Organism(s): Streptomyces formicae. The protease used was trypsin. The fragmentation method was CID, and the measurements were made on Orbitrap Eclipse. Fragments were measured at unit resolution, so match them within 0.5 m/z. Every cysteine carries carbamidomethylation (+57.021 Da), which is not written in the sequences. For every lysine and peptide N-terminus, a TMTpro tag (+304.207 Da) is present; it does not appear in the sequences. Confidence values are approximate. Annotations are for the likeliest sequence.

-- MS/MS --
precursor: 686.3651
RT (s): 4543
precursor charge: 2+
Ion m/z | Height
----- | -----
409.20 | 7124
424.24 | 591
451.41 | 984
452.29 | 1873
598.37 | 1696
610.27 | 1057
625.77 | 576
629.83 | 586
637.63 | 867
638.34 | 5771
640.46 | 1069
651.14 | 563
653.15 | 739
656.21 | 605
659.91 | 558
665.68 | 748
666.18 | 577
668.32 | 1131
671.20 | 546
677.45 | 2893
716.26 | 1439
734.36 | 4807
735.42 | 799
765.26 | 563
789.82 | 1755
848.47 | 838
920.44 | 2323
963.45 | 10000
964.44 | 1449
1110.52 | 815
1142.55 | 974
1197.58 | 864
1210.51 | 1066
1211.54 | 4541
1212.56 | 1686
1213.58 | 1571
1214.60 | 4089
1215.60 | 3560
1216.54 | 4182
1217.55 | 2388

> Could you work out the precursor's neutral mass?
Neutral mass: 1370.716 Da; formula: (m/z − 1.00728) × 2.

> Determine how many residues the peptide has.
9 residues in total.

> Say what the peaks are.
409.20 [y3+ +FSR], 734.36 [y6+ +PLD], 920.44 [y8+ +GE], 452.29 [b1+ +F], 638.34 [b3+ +GE], 735.42 [b4+ +P], 848.47 [b5+ +L], 963.45 [b6+ +D], 1110.52 [b7+ +F], 1197.58 [b8+ +S], 424.24 [a1+], 610.27 [a3+], 677.45 [precursor-H2O++], 964.44 [b6+ 13C]

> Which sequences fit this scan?
FGEPLDFSR
How sure: 99%
Other candidates: none

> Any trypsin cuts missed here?
The peptide contains none.